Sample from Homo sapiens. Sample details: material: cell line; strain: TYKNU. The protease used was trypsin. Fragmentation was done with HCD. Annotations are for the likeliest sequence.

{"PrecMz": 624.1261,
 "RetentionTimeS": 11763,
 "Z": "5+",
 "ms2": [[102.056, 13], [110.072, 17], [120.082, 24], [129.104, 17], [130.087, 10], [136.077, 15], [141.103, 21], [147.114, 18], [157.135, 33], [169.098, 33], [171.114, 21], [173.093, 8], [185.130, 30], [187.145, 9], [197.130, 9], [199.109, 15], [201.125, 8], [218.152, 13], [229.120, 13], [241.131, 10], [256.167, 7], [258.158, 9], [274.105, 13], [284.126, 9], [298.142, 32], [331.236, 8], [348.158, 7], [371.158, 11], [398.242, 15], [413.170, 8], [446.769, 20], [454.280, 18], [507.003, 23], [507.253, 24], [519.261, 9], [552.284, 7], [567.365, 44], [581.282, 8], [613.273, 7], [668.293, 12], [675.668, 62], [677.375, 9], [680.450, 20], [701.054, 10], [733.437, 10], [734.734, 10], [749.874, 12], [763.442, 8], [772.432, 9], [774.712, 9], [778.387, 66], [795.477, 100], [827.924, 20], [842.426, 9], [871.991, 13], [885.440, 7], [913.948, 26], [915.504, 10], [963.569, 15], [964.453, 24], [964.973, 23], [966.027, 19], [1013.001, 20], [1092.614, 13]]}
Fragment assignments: y1+ at 147.114, y2+ at 218.152, y3+ at 331.236, y12++ at 749.874, y13++ at 778.387, y13+++ at 519.261, y14++ at 827.924, y14+++ at 552.284, y15++ at 885.440, y16++ at 913.948, y18++ at 1013.001, y18+++ at 675.668, y21+++ at 774.712, b2+ at 258.158, b4+ at 454.280, b5+ at 567.365, b6+ at 680.450, b7+ at 795.477, b7++ at 398.242, b8++ at 446.769, b9+ at 963.569, b10+ at 1092.614, y1-H2O+ at 129.104, y1-NH3+ at 130.087, y2-NH3+ at 201.125, b2-NH3+ at 241.131, internal PA-CO at 141.103, internal LA-CO at 157.135, internal PA at 169.098, internal PT-CO at 171.114, internal LA at 185.130, internal PV at 197.130, internal PT at 199.109, internal LD at 229.120, internal TGD at 274.105, internal DPA at 284.126, internal PAE at 298.142, internal PTGD at 371.158, internal DPAE at 413.170, imm. E at 102.056, imm. H at 110.072
Possible peptides:
* TRPVILDPAEPTGDVGGGDRWC(cam)WHLLAK (prob. 0.99)
Modified residues: carbamidomethylation on C22; Elemental formula: C139H214N40O40S; Theoretical neutral mass: 3115.5662 Da; Share of listed intensity explained: 74%; Bond coverage: 16 of 27; Source protein: 2'-5'-oligoadenylate synthase 2 (OAS2, P29728); Organism: Homo sapiens; Order not shown by the fragments: T1-R2, P3-V4, P11-T12, G17-L25